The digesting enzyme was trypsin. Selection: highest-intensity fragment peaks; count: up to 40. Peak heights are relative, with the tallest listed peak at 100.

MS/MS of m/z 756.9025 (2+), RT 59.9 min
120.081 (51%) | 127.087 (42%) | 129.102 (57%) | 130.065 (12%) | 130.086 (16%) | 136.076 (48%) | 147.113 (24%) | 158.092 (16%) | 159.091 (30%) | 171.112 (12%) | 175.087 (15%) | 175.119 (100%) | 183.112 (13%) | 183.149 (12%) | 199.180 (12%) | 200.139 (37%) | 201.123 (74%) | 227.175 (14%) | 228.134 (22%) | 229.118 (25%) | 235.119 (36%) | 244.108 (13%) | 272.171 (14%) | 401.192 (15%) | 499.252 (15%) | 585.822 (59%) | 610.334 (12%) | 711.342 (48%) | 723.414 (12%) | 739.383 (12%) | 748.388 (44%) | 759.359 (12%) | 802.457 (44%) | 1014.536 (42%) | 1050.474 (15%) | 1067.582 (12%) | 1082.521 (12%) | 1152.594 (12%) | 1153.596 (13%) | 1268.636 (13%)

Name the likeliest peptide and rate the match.
NLDRPDIASIGWR
Estimated confidence: very high

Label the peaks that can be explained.
175.119 -> y1; 802.457 -> y7; 1014.536 -> y9; 585.822 -> y10++; 228.134 -> b2; 711.342 -> b6; 1152.594 -> b11; 158.092 -> y1-NH3; 401.192 -> y3-NH3; 1268.636 -> y11-NH3; 200.139 -> a2; 748.388 -> p-NH3++; 171.112 -> int IG; 183.112 -> int SI-H2O; 201.123 -> int SI; 229.118 -> int LD; 244.108 -> int GW; 159.091 -> imm(W); 1153.596 -> b11 iso1

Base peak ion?
The peak at m/z 175.119 is assigned to y1, which represents the last residue (R), charge 1+.

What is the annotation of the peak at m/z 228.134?
m/z 228.134 = b2; the first 2 residues (NL), charge 1+.

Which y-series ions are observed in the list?
y1, y7, y9 and y10.